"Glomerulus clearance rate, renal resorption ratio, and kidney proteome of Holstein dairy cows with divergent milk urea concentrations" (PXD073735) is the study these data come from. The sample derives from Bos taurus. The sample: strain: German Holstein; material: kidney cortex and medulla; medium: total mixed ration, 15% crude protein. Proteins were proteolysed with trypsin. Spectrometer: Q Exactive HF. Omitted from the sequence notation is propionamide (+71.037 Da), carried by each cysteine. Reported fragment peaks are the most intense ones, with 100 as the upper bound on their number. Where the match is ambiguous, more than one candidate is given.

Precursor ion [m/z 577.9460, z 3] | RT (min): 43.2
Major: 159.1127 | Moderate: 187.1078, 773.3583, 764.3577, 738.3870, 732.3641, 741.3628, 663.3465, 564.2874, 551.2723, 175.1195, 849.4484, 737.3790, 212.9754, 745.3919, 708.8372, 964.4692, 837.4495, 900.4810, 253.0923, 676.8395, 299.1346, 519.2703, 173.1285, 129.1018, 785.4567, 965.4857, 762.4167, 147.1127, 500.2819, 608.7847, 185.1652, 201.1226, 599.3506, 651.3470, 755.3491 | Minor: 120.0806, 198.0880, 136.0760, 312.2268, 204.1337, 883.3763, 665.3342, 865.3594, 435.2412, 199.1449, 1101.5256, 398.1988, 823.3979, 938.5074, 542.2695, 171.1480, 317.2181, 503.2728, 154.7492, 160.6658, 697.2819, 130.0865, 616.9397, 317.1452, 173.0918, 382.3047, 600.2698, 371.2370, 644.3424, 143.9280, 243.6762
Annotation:
* 159.11 = a2
* 187.11 = b2
* 773.36 = y13++
* 764.36 = y13-H2O++
* 741.36 = y13-CH4SO++
* 663.35 = y5
* 564.29 = y4
* 551.27 = y9++
* 175.12 = y1
* 849.45 = y7
* 745.39 = y6-NH3
* 708.84 = y12++
* 964.47 = y8
* 900.48 = y8-CH4SO
* 253.09 = internal DH
* 676.84 = y12-CH4SO++
* 519.27 = y9-CH4SO++
* 173.13 = internal SL-CO
* 762.42 = y6
* 500.28 = y4-CH4SO
* 608.78 = y10++
* 201.12 = internal SL
* 599.35 = y5-CH4SO
* 883.38 = b8
* 665.33 = y11++
* 865.36 = b8-H2O
* 435.24 = y3
* 199.14 = internal VV
* 1101.53 = y9
* 542.27 = y9-H2O++
* 171.15 = internal VV-CO
* 600.27 = y10-NH3++
* 371.24 = y3-CH4SO
Likeliest peptide: SVESLDHDSVVEM(ox)IR, probability 99%
Modifications: oxidation on M13
Elemental formula: C71H118N20O28S
Backbone bonds with an ion: 12 of 14
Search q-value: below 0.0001
Protein: Na(+)/H(+) exchange regulatory cofactor NHE-RF3 (PDZK1, Q3T0X8)
Location: 294-308
Species: Bos taurus
Neutral mass: 1730.816 Da
Order not shown by the fragments: S1-V2, M13-I14